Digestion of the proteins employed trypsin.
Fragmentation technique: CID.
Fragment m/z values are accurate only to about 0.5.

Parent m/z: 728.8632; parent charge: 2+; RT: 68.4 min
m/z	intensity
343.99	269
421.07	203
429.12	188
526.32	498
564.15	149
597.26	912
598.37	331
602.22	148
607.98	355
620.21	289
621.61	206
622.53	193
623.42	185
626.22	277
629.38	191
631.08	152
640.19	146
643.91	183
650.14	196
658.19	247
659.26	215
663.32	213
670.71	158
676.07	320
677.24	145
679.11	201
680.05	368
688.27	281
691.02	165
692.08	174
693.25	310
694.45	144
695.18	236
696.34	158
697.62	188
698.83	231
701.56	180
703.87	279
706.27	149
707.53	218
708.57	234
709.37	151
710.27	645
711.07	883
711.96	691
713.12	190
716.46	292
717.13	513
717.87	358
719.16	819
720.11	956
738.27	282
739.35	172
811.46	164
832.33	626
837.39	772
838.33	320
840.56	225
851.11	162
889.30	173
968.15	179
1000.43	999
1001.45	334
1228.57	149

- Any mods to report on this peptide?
  No modification to report.

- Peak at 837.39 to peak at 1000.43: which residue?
  The gap equals 163.04 and corresponds to tyrosine (Y), which has a residue mass of 163.06.

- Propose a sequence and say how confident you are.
  LDDLYVDSFEIK
Est. probability: 0.99
Alternatives: -

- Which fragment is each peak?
  343.99 -> b(3); 429.12 -> a(4); 602.22 -> b(5)-H2O; 620.21 -> b(5); 720.11 -> precursor-H2O²⁺; 738.27 -> y(6); 739.35 -> y(6) M+1; 837.39 -> y(7); 838.33 -> y(7) M+1; 1000.43 -> y(8); 1001.45 -> y(8) M+1; 1228.57 -> y(10)

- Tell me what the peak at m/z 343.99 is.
  The peak at m/z 343.99 comes from b(3), that is, the first 3 residues (LDD), charge 1+.

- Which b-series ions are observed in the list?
  b3 and b5.

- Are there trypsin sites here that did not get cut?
  None were missed.

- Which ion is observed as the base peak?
  The peak at m/z 1000.43 is assigned to y(8), which represents the last 8 residues (YVDSFEIK), charge 1+.